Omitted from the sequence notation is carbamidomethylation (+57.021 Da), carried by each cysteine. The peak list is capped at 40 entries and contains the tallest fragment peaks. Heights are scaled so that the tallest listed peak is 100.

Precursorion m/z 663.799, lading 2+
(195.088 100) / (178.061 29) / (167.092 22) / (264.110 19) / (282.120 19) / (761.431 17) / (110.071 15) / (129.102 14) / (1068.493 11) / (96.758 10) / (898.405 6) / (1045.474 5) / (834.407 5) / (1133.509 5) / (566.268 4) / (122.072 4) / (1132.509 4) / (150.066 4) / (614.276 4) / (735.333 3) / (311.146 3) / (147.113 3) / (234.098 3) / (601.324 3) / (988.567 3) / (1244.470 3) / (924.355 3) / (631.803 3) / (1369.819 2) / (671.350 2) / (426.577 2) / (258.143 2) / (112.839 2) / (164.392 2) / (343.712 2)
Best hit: GHSFYANM[Oxidation]QQK, 0.99
Monoisotopic mass: 1325.5823 Da
Cleavages seen: 5 of 10
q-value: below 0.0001
Protein: MAM domain-containing protein (TRIADDRAFT_59475, B3S5U1)
Residues: 742-752
Observed mass: 1325.583 Da
Order not shown by the fragments: G1-H2, Y5-M8
What each peak is:
110.071 immonium H
129.102 y1-H2O
147.113 y1
167.092 a2
195.088 b2
258.143 y2-NH3
264.110 b3-H2O
282.120 b3
631.803 parent-CH4SO 2+
671.350 y6-CH4SO
834.407 y7-CH4SO
898.405 y7
924.355 b8
1045.474 y8
1132.509 y9
1133.509 y9 13C

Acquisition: The sample was prepared from Trichoplax sp. H2. Experimental condition: material: whole animals. Digest: trypsin. Instrument: Q Exactive; fragmentation: HCD.